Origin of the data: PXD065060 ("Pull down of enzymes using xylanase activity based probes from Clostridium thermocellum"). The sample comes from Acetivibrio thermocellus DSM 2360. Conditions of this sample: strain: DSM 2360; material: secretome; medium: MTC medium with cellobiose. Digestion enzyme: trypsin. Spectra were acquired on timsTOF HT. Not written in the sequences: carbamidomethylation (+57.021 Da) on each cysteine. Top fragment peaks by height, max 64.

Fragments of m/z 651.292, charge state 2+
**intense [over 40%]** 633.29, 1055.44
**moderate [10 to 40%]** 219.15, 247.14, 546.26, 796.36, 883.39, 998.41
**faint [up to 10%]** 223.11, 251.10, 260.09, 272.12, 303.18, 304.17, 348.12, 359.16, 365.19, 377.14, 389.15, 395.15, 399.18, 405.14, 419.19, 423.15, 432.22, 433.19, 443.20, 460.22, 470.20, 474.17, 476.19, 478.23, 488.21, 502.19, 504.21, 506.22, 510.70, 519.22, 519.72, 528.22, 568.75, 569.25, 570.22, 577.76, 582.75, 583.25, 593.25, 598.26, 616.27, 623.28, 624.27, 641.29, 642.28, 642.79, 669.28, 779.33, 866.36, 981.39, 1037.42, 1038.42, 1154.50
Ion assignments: 1055.44 y9, 633.29 y5, 883.39 y7, 219.15 a2, 796.36 y6, 998.41 y8, 546.26 y4, 247.14 b2, 419.19 b4, 577.76 y10++, 642.79 prec-H2O++ isotope, 304.17 b3, 642.28 prec-H2O++, 303.18 y2, 1154.50 y10, 1038.42 y9-NH3, 1037.42 y9-H2O, 432.22 y3, 506.22 b5, 488.21 b5-H2O, 616.27 y5-NH3, 528.22 y9++, 433.19 y7-H2O++, 866.36 y7-NH3, 519.22 y9-H2O++, 272.12 internal VGD, 669.28 b6, 478.23 a5, 568.75 y10-H2O++, 779.33 y6-NH3, 260.09 internal GDS, 359.16 internal VGDS, 223.11 internal SY-CO, 981.39 b9-H2O, 251.10 internal SY, 641.29 a6, 423.15 internal GDSY
Peptide matches: {"FVGDSYSNEQR": 0.99}
Mods: none | Monoisotopic mass: 1300.5684 Da | Bonds covered: 9 of 10 | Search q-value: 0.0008 | Source protein: Beta-xylanase (Cthe_1838, A3DGI0) | Species: Acetivibrio thermocellus | Measured neutral mass: 1300.569 Da